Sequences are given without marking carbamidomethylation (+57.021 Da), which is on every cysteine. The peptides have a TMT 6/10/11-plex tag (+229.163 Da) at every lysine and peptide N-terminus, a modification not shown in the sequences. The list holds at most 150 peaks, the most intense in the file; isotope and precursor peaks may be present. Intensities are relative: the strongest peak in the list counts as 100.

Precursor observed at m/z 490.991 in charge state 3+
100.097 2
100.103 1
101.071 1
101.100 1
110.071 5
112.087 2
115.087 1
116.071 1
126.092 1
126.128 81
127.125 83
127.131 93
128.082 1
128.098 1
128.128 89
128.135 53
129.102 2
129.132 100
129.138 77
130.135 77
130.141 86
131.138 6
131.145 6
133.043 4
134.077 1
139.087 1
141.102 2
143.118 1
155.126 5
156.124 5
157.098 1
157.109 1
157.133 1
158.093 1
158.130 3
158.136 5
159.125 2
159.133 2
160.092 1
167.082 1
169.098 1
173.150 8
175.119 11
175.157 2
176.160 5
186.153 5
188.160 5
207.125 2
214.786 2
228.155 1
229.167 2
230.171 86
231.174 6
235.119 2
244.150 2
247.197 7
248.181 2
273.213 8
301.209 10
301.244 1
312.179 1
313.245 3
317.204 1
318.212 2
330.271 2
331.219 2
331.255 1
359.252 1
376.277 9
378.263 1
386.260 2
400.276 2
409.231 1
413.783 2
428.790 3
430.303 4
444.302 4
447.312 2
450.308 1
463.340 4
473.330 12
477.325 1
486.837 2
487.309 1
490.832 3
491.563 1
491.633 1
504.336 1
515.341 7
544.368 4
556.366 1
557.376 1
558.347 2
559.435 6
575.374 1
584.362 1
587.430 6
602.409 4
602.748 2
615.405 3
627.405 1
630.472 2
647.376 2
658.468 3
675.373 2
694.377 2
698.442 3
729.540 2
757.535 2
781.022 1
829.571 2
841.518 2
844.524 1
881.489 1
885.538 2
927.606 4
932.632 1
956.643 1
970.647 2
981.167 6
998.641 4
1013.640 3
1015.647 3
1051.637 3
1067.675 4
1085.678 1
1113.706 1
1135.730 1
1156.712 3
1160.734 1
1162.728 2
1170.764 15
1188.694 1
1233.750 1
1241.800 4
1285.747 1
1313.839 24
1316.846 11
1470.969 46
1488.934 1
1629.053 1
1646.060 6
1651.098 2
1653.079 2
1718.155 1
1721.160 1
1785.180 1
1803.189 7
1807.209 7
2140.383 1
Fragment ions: 129.132 is reporter | 127.131 is reporter | 128.128 is reporter | 130.141 is reporter | 230.171 is whole tag | 127.125 is reporter | 126.128 is reporter | 129.138 is reporter | 130.135 is reporter | 128.135 is reporter | 1470.969 is prec | 1170.764 is y7 | 473.330 is y2 | 301.209 is b1 | 376.277 is y1 | 273.213 is a1 | 131.145 is reporter | 131.138 is reporter | 231.174 is whole tag isotope | 998.641 is b6 | 544.368 is y3 | 927.606 is b5 | 428.790 is b4^2 | 615.405 is y4 | 970.647 is a6 | 486.837 is y5^2 | 359.252 is y1-NH3
Candidate: APTKAAPK (secure)
Mods: only the fixed ones
Monoisotopic mass: 1469.9538 Da
Matched intensity: 75%
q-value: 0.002
Protein: Large ribosomal subunit protein eL24 (RPL24, P83731)
Residues: 132-139
Measured neutral mass: 1469.951 Da

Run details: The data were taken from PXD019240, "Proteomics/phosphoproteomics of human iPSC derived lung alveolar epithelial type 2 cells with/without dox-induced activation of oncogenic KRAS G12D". Organism of origin: Homo sapiens. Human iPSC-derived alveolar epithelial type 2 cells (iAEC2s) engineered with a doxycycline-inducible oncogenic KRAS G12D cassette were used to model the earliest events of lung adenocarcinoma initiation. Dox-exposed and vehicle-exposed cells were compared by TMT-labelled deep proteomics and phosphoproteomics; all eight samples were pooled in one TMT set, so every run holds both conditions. Sample conditions: strain: iPSC line with NKX2-1 GFP and SFTPC tdTomato reporters; material: iPSC-derived alveolar epithelial type 2 cells; genotype: doxycycline-inducible KRAS G12D in AAVS1; extract: phosphopeptide enrichment; tmt mix: doxycycline vs vehicle. Digestion of the proteins employed trypsin. Instrument used: Q Exactive HF-X. Where isotope peaks gave a fragment's charge, it was converted to its singly charged m/z.